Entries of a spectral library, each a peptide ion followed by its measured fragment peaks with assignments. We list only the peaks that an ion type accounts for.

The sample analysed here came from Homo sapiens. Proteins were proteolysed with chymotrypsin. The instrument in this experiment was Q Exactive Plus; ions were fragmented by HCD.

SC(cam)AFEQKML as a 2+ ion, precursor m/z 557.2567
101.071	41	immonium Q
104.053	52	immonium M
120.081	95	immonium F
132.102	59	y1
220.075	27	a2
248.070	100	b2
263.139	78	y2
319.107	51	b3
391.238	29	y3
795.407	22	y6
866.443	29	y7
Conf.: confident

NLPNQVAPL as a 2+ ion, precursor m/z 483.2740
132.102	3	y1
141.102	4	AP-CO internal
169.097	5	AP internal
200.139	26	a2
212.103	8	PN internal
228.134	6	b2
229.154	100	y2
300.192	6	y3
340.161	28	PNQ internal
422.199	3	b4-NH3
439.228	13	b4
510.266	15	PNQVA internal
567.286	6	b5
666.357	2	b6
720.367	3	b7-NH3
737.391	6	b7
738.410	6	y7
Conf.: confident